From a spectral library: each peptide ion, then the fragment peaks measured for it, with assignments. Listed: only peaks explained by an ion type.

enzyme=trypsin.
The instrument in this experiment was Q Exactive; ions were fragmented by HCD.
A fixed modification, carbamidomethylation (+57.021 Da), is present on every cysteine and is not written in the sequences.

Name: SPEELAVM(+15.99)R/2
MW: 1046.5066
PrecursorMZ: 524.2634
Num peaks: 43
157.097 100 a2
167.081 10 b2-H2O
175.118 25 y1
185.092 79 b2
185.129 3 internal-LA
199.107 30 internal-PE-CO
227.102 40 internal-PE
231.096 5 internal-EE-CO
238.118 9 y4-NH3++
241.080 7 internal-EE-H2O
258.156 11 y2-CH4SO
259.092 8 internal-EE
286.140 4 a3
296.123 23 b3-H2O
305.128 5 y2-NH3
314.134 36 b3
322.153 12 y2
356.145 26 internal-PEE
357.223 17 y3-CH4SO
415.180 6 a4
421.222 23 y3
425.165 5 b4-H2O
428.261 61 y4-CH4SO
443.175 28 b4
448.745 26 y8-CH4SO++
469.231 8 internal-PEEL
471.740 7 y8-H2O++
480.744 40 y8++
492.259 58 y4
528.263 6 a5
538.246 3 b5-H2O
540.267 3 internal-PEELA
541.345 62 y5-CH4SO
556.261 6 b5
605.342 47 y5
627.301 3 b6
670.387 72 y6-CH4SO
716.374 6 y6-H2O
734.385 54 y6
799.429 74 y7-CH4SO
845.424 11 y7-H2O
863.428 48 y7
896.478 3 y8-CH4SO
Assignment confidence: 99%

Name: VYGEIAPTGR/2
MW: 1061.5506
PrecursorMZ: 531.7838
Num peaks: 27
112.087 2 imm R-NH3
136.075 88 imm Y
158.092 3 y1-NH3
175.118 16 y1
187.071 6 internal-GE
193.097 2 internal-YG-CO
215.137 2 internal-EI-CO
221.092 9 internal-YG
232.137 2 y2
235.143 77 a2
243.133 4 internal-EI
263.138 21 b2
300.154 7 internal-GEI
320.159 10 b3
350.134 13 internal-YGE
413.214 11 y4-NH3
430.240 32 y4
449.202 4 b4
463.217 4 internal-YGEI
484.250 2 y5-NH3
501.276 43 y5
614.361 40 y6
743.401 9 y7
782.412 2 y8-H2O
783.393 3 y8-NH3
800.424 100 y8
963.488 15 y9
Assignment confidence: 99%